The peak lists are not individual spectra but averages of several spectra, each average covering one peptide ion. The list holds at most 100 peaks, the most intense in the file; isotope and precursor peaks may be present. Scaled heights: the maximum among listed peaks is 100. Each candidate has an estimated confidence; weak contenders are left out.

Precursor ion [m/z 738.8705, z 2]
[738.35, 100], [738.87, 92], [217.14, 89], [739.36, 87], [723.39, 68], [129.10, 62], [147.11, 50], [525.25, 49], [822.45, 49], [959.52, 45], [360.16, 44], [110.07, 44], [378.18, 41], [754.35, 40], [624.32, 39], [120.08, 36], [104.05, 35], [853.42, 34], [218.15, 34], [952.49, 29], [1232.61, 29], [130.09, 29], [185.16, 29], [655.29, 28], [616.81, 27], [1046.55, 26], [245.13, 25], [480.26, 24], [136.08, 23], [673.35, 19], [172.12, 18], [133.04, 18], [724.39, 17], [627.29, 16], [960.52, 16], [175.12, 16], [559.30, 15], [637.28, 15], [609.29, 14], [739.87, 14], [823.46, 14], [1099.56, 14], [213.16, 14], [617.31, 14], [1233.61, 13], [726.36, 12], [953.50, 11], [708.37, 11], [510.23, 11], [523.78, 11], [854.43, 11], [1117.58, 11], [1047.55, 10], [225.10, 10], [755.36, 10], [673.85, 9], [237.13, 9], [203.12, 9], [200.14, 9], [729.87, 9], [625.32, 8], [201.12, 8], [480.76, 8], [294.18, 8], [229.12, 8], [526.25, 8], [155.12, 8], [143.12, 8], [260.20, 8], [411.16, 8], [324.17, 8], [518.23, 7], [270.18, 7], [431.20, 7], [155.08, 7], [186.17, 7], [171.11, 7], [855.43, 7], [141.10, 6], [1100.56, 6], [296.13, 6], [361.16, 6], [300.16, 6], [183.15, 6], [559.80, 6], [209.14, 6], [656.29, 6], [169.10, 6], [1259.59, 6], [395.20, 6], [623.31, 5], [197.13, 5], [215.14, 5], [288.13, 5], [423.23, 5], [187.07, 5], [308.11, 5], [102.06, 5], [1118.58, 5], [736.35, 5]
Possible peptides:
1. MLDASHVVVFC(+57.02)AK | near certain
PTMs: carbamidomethylation on C11
Elemental formula: C65H105N17O18S2
Explained intensity: 77%
Backbone bonds with an ion: 12 of 12
Protein match: Oxygen-insensitive NAD(P)H nitroreductase (nfsB, P38489)
Species: Escherichia coli
Order not fixed by the main ion series: none
What each peak is: imm M (104.05), imm H (110.07), imm F (120.08), y1-H2O (129.10), y1-NH3 (130.09), imm C(cam) (133.04), y1 (147.11), internal DA (187.07), y2-H2O (200.14), y2-NH3 (201.12), internal HV-CO (209.14), a2 (217.14), y2 (218.15), internal SH (225.10), internal LD (229.12), internal HV (237.13), b2 (245.13), internal ASH (296.13), internal LDA (300.16), internal FC(+57.02) (308.11), internal SHV (324.17), b3 (360.16), b3 isotope (361.16), y3 (378.18), internal ASHV (395.20), internal DASH (411.16), internal SHVV (423.23), b4 (431.20), y8++ (480.26), y8++ isotope (480.76), b5 (518.23), y9++ (523.78), y4 (525.25), y4 isotope (526.25), y10++ (559.30), y10++ isotope (559.80), y11++ (616.81), y11++ isotope (617.31), y5 (624.32), y5 isotope (625.32), a6 (627.29), b6-H2O (637.28), b6 (655.29), b6 isotope (656.29), y12++ (673.35), y12++ isotope (673.85), y6 (723.39), y6 isotope (724.39), a7 (726.36), p-H2O++ (729.87), b7-H2O (736.35), p++ (738.87), b7 (754.35), b7 isotope (755.36), y7 (822.45), y7 isotope (823.46), b8 (853.42), b8 isotope (854.43), b8 2nd isotope (855.43), b9 (952.49), b9 isotope (953.50), y8 (959.52), y8 isotope (960.52), y9 (1046.55), y9 isotope (1047.55), b10 (1099.56), b10 isotope (1100.56), y10 (1117.58), y10 isotope (1118.58), y11 (1232.61), y11 isotope (1233.61), b11 (1259.59)

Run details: Sampled organism(s): Escherichia coli. Fragmentation | HCD.